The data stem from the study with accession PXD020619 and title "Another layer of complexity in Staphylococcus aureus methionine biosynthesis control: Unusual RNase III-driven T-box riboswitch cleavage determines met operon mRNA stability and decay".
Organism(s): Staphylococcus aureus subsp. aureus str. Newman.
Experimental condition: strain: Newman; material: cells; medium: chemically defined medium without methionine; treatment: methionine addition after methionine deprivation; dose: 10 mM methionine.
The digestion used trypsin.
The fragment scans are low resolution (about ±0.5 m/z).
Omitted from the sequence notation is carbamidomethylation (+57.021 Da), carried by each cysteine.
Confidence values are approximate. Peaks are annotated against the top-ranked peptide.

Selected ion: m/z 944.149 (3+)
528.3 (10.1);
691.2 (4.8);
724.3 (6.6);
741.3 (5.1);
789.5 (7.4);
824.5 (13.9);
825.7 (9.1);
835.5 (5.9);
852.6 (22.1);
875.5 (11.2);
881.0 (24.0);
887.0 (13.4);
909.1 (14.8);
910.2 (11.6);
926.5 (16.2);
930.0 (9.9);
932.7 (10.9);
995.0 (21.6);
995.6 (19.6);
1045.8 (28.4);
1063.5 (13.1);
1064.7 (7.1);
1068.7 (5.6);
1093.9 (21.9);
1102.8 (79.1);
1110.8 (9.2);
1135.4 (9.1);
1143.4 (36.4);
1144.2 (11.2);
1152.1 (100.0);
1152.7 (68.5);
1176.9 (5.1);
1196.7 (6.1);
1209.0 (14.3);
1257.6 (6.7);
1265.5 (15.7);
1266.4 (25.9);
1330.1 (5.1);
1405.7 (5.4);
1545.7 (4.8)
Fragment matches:
y7: 835.5
y9: 1063.5
y12: 1405.7
y15²⁺: 852.6
y18²⁺: 995.0
y19²⁺: 1045.8
y20²⁺: 1102.8
y21²⁺: 1152.1
y24³⁺: 887.0
b5: 528.3
b7: 741.3
b7-NH3: 724.3
b8-H2O: 824.5
b17-H2O²⁺: 875.5
y21-H2O²⁺ or y21-NH3²⁺: 1143.4
y22²⁺ or b23-H2O²⁺: 1209.0
b8-H2O+i: 825.7
y9+i: 1064.7
Leading candidate: TAQNIVNTLGDNAINDILDDHSVLEK[Label:13C(6)15N(2)] 99%
PTMs: a heavy SILAC label on K26; Theoretical neutral mass: 2829.4236 Da; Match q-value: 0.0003; Source protein: ATP-dependent RecD2 DNA helicase (recD2, A0A0H3KGT6); Taxon: Staphylococcus aureus; Neutral mass: 2829.425 Da; Order not shown by the fragments: T1-A2, Q3-I5, L9-D11, N12-I14, N15-I17, L18-D19, D20-K26